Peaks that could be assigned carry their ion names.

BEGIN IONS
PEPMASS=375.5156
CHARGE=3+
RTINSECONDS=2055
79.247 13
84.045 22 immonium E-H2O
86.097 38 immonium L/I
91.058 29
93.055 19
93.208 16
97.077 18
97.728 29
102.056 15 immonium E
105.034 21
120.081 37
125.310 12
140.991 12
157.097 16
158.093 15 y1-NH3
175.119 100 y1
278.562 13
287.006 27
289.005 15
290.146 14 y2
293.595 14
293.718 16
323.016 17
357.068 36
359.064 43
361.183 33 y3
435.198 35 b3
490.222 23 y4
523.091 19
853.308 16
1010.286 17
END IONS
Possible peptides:
  YRDLSEADR | almost certain, 99%
Modifications: none | Monoisotopic mass: 1123.5258 Da | Cleavages seen: 5 of 8 | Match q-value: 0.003 | Protein's organism: Chlamydomonas reinhardtii | Neutral mass: 1123.525 Da | Order not fixed by the main ion series: Y1-D3, L4-S5

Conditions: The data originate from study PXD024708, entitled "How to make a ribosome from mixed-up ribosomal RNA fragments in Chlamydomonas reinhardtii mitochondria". Derived from Chlamydomonas reinhardtii. The proteins had been digested by trypsin. Data were collected on Q Exactive.